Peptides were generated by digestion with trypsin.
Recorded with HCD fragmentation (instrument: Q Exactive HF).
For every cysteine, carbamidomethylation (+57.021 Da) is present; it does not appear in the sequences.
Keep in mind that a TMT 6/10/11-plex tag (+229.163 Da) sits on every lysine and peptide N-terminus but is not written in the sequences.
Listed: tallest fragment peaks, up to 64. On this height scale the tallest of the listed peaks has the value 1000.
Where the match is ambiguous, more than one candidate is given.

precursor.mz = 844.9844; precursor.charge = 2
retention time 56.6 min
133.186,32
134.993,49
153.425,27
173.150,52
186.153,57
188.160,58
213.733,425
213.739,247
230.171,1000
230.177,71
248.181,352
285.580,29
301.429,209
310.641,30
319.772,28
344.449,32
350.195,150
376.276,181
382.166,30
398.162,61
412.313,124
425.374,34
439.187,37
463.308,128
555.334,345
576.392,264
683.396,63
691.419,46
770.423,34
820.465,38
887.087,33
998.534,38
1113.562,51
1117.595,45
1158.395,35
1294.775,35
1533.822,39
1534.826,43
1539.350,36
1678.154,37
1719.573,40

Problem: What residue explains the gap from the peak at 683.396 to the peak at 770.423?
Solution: Measured gap 87.027 versus residue mass 87.032: a match to serine (S).

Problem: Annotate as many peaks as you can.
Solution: 376.276: y(1) +K, 463.308: y(2) +S, 576.392: y(3) +L, 691.419: y(4) +D, 820.465: y(5) +E, 555.334: b(3) +PLD, 683.396: b(4) +Q, 770.423: b(5) +S, 998.534: b(7) +VE, 1113.562: b(8) +D, 1117.595: y(8)-NH3, 412.313: a(2), 230.171: cleaved tag

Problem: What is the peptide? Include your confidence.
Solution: PLDQSVEDLSK
Match confidence: probable
Not ruled out: -

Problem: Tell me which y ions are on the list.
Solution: y1, y2, y3, y4 and y5.

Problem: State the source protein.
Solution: Formin-like protein 1 (Fmnl1, Q9JL26), residues 180 to 190.

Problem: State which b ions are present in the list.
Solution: b3, b4, b5, b7 and b8.

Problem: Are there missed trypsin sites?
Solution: No missed cleavages.